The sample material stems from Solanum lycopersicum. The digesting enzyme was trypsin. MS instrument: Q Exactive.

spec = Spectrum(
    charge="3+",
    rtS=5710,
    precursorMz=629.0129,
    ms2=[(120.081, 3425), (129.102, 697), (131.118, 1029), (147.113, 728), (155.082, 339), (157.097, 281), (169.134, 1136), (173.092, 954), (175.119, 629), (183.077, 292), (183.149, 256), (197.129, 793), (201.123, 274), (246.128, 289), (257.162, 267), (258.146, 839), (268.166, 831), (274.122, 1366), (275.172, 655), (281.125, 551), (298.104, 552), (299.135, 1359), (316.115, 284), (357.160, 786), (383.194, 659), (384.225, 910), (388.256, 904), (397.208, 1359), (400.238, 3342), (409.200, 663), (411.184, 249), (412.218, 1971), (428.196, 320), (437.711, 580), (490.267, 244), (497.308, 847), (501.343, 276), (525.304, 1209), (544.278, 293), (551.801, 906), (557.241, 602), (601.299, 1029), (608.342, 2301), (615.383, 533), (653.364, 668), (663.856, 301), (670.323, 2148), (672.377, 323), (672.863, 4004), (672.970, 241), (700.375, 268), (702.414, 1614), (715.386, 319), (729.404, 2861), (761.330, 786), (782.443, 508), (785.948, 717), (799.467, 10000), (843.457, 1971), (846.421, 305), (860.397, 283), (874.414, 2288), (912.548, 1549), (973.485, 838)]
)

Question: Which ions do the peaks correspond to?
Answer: 147.113 y1 | 275.172 y2 | 388.256 y3 | 501.343 y4 | 615.383 y5 | 702.414 y6 | 799.467 y7 | 400.238 y7 2+ | 912.548 y8 | 274.122 b2 | 670.323 b6 | 874.414 b8 | 973.485 b9 | 129.102 y1-H2O | 257.162 y2-H2O | 258.146 y2-NH3 | 782.443 y7-NH3 | 497.308 y9-H2O 2+ | 246.128 a2 | 846.421 a8 | 157.097 int GV | 169.134 int PV-CO | 197.129 int PV | 268.166 int PVA | 281.125 int PSN-H2O | 299.135 int PSN | 357.160 int C[Carbamidomethyl]PV | 397.208 int PVAE | 412.218 int LPSN | 428.196 int C[Carbamidomethyl]PVA | 525.304 int PSNLL | 544.278 int PVAEF | 601.299 int PVAEFG | 653.364 int PSNLLQ | 120.081 imm(F)

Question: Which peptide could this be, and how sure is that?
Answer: {"IC[Carbamidomethyl]PVAEFGVLPSNLLQK": 0.99}

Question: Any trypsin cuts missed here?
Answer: None.

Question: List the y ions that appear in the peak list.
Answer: y1, y2, y3, y4, y5, y6, y7 and y8.

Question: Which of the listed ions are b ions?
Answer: b2, b6, b8 and b9.

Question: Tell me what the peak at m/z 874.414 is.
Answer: The peak at m/z 874.414 is the ion b8, which here means the first 8 residues (ICPVAEFG), charge 1+.